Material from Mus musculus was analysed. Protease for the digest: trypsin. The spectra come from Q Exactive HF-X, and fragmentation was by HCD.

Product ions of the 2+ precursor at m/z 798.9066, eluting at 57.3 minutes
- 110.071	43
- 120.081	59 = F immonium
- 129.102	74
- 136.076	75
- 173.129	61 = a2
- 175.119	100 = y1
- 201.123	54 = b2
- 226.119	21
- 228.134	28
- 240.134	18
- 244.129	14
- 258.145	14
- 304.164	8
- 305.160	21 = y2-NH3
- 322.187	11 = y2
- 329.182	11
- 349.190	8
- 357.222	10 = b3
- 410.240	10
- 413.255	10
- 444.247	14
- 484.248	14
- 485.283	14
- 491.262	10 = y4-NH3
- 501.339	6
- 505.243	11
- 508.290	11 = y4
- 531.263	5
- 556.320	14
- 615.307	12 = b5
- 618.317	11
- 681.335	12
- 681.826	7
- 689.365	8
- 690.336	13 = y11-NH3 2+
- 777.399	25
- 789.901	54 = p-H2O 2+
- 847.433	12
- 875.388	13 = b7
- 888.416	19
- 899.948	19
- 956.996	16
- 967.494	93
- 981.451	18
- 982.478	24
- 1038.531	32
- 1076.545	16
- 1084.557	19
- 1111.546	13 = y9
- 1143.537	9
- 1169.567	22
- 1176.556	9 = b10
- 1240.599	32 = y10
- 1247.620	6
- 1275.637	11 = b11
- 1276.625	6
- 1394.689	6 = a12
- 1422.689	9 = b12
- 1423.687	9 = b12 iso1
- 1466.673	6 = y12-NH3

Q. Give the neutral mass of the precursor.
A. Neutral mass: 1595.799 Da; formula: (m/z − 1.00728) × 2.

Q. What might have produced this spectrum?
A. ISREEMETLSVFR [very high]

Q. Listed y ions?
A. y1, y2, y4, y9 and y10.

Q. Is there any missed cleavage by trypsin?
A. 1, located after R3.

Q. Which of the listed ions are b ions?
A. b2, b3, b5, b7, b10, b11 and b12.